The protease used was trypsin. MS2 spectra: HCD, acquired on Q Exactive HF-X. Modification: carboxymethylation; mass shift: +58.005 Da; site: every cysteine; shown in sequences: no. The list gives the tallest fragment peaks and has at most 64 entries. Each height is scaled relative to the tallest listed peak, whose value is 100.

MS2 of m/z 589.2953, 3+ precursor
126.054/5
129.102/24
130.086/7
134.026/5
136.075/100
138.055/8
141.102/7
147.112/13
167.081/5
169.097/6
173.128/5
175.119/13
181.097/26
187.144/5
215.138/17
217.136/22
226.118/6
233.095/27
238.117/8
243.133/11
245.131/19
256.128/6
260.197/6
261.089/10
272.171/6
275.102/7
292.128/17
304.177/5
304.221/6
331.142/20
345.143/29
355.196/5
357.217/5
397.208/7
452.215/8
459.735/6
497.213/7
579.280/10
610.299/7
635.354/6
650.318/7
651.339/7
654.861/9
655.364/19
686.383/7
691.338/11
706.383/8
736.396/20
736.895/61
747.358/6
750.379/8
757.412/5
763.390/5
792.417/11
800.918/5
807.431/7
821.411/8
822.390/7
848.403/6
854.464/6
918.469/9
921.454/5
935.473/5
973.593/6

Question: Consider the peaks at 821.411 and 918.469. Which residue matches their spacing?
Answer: Measured gap 97.058 versus residue mass 97.053: a match to proline (P).

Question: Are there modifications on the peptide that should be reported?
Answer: Yes. Present: oxidation on M16.

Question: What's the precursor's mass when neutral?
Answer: 1764.864 Da, obtained as 3 × (m/z − 1.00728).

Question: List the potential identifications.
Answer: {"CVVHIHTPAGAAVSAM[Oxidation]K": 0.99}

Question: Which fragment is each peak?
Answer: y1 147.112, y4 452.215, y8 750.379, y9 821.411, y10 918.469, y10^2 459.735, b2 261.089, b4 497.213, b5 610.299, b6 747.358, b7 848.403, y1-H2O 129.102, y1-NH3 130.086, y8-CH4SO 686.383, y9-CH4SO 757.412, y10-CH4SO 854.464, a1 134.026, a2 233.095